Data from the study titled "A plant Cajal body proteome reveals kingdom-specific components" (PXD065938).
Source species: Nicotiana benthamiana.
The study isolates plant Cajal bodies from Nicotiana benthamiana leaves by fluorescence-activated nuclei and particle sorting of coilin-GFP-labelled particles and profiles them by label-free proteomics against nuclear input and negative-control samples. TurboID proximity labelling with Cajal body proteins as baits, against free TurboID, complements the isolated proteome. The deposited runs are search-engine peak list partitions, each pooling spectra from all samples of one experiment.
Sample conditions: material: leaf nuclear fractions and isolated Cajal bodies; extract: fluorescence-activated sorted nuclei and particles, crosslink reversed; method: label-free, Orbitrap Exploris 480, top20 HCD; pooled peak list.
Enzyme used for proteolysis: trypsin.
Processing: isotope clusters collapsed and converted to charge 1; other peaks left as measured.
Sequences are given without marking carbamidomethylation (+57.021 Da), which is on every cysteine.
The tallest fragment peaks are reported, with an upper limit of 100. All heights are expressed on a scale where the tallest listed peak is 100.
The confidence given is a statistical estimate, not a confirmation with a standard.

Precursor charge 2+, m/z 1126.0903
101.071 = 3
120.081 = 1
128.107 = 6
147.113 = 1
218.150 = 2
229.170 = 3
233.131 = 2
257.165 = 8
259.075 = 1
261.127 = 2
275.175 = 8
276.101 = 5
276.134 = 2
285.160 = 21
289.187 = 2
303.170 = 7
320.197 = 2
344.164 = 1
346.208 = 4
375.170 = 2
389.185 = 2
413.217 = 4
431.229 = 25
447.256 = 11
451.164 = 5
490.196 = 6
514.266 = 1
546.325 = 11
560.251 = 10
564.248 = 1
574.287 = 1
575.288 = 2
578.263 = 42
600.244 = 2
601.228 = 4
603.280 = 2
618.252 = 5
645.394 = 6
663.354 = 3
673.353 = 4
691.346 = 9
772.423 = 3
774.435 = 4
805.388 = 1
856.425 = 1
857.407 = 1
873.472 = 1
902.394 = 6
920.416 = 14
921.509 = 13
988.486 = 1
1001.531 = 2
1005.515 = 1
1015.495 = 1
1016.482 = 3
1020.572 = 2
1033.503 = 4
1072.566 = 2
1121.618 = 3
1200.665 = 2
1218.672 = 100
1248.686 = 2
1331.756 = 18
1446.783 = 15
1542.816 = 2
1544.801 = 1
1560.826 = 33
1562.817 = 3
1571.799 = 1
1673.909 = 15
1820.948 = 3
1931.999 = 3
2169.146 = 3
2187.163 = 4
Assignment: (ac)-LFQM(ox)INDLPTVFEVVTGAAK
Confidence: likely, 75%
Assigned peaks:
y1+ 147.113
y2+ 218.150
y3+ 289.187
y4+ 346.208
y5+ 447.256
y6+ 546.325
y7+ 645.394
y8+ 774.435
y9+ 921.509
y10+ 1020.572
y11+ 1121.618
y12+ 1218.672
y13+ 1331.756
y14+ 1446.783
y15+ 1560.826
y16+ 1673.909
y17+ 1820.948
b2+ 303.170
b3+ 431.229
b4+ 578.263
b5+ 691.346
b6+ 805.388
b7+ 920.416
b8+ 1033.503
y12-H2O+ 1200.665
y15-H2O+ 1542.816
b2-H2O+ 285.160
b3-H2O+ 413.217
b4-CH4SO+ 514.266
b4-H2O+ 560.251
b7-CH4SO+ 856.425
b8-H2O+ 1015.495
b8-NH3+ 1016.482
a1+ 128.107
a2+ 275.175
a5+ 663.354
int(M(ox)I-CO) 233.131
int(M(ox)I) 261.127
int(QM(ox)) 276.101
int(FQ) 276.134
int(M(ox)IN) 375.170
int(QM(ox)I) 389.185
int(M(ox)IND) 490.196
int(PTVFE) 574.287
int(PTVFEV) 673.353
immonium Q 101.071
immonium F 120.081